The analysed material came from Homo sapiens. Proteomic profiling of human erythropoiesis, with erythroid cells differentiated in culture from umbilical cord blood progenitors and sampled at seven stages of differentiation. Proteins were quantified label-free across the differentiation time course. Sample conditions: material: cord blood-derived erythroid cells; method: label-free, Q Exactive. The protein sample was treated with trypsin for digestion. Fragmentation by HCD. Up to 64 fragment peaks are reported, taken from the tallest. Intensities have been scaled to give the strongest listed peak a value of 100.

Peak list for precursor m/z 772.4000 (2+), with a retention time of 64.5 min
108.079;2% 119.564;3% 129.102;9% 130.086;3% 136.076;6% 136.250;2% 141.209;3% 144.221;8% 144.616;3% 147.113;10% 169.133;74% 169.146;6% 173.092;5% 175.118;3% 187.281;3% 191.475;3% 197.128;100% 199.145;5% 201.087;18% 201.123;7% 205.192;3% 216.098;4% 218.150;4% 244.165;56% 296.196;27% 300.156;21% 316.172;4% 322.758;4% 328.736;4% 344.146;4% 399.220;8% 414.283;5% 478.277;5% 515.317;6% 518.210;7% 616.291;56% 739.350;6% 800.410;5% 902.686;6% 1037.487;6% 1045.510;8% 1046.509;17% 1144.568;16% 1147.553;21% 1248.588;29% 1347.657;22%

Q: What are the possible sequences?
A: PVVTTDAESETGIPK, probability 0.99

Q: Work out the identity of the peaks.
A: y1-H2O (129.102), y1-NH3 (130.086), y1 (147.113), a2 (169.133), internal AE-CO (173.092), b2 (197.128), internal VV (199.145), internal AE (201.087), internal VT (201.123), y2 (244.165), b3 (296.196), y5 (515.317), y12-NH3++ (616.291), y10 (1046.509), y11 (1147.553), y12 (1248.588), y13 (1347.657)

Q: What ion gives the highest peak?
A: The peak at m/z 197.128 comes from b2, that is, the first 2 residues (PV), charge 1+.